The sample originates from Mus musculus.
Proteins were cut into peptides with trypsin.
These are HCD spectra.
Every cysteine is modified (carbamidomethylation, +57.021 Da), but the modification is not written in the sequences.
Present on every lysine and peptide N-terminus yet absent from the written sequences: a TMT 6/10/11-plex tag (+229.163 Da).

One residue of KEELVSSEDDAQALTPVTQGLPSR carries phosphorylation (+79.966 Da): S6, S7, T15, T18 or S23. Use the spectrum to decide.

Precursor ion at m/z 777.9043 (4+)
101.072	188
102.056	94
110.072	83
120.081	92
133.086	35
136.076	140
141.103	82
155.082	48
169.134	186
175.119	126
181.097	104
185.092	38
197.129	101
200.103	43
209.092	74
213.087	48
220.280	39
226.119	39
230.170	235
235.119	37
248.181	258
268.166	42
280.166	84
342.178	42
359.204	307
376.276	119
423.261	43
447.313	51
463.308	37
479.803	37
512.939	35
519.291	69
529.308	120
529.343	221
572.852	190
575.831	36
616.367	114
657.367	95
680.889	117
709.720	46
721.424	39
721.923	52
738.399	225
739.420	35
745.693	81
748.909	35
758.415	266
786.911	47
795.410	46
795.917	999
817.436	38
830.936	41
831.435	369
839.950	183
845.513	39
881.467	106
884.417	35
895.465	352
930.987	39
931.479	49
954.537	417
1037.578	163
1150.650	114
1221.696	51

What is seen for y(7) at 758.415 and y(9) at 954.537 fits T15 and does not fit T18. On the basis of b(10)^2 at 795.917, b(11)^2 at 831.435 and b(12)^2 at 895.465, the site that fits is T15, not S7. A fit to y(3) at 359.204, y(7) at 758.415 and y(9) at 954.537 is obtained with T15 and not with S23. T15 is the site: KEELVSSEDDAQALT(ph)PVTQGLPSR.

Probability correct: 99%
Peak identities:
101.072 imm(Q)
102.056 imm(E)
169.134 int. PV-28
175.119 y(1)
185.092 int. PS
197.129 int. PV
200.103 int. AQ
230.170 tag ion
268.166 int. GLP
342.178 y(3)-17
359.204 y(3)
423.261 b(3)^2
479.803 b(4)^2
519.291 y(10)-98^2
529.308 y(5)
572.852 b(6)^2
575.831 y(11)-98^2
616.367 b(7)^2
657.367 y(6)
680.889 b(8)^2
738.399 b(9)^2
758.415 y(7)
786.911 b(10)-18^2
795.917 b(10)^2
831.435 b(11)^2
845.513 b(3)
895.465 b(12)^2
930.987 b(13)^2
954.537 y(9)
1037.578 y(10)-98
1150.650 y(11)-98
1221.696 y(12)-98